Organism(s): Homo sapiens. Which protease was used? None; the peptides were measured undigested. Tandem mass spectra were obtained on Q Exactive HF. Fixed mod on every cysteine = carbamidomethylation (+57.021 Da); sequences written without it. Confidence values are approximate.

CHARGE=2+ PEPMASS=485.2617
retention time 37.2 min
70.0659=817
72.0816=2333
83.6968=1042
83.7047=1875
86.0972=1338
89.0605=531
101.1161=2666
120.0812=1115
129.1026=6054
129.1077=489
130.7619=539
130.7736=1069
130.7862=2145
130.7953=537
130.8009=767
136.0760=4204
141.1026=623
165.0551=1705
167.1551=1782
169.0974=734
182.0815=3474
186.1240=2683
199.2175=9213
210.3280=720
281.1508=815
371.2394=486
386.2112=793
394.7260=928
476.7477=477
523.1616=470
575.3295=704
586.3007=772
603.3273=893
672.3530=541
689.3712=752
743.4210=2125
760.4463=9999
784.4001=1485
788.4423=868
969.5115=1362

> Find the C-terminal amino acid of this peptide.
The residue is tyrosine (Y).

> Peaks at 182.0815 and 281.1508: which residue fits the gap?
The match is valine (V): gap 99.0693, residue mass 99.0684.

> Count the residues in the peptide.
Its length is 9 residues.

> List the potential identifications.
  GKGKFGNVY | almost certain

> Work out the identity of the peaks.
immonium V 72.08, immonium F 120.08, immonium Y 136.08, b2-NH3 169.10, y1 182.08, b2 186.12, y2 281.15, b4 371.24, b8-NH3++ 386.21, b8++ 394.73, precursor-NH3++ 476.75, b6 575.33, b7-NH3 672.35, b7 689.37, a8 760.45, y7 784.40, b8 788.44, precursor 969.51

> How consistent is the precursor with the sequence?
Against the calculated m/z of 485.2613, the error is +0.9 ppm.

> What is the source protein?
Aurora kinase B (AURKB, Q96GD4), residues 84 to 92; the same sequence is also encoded elsewhere (other genes: 2).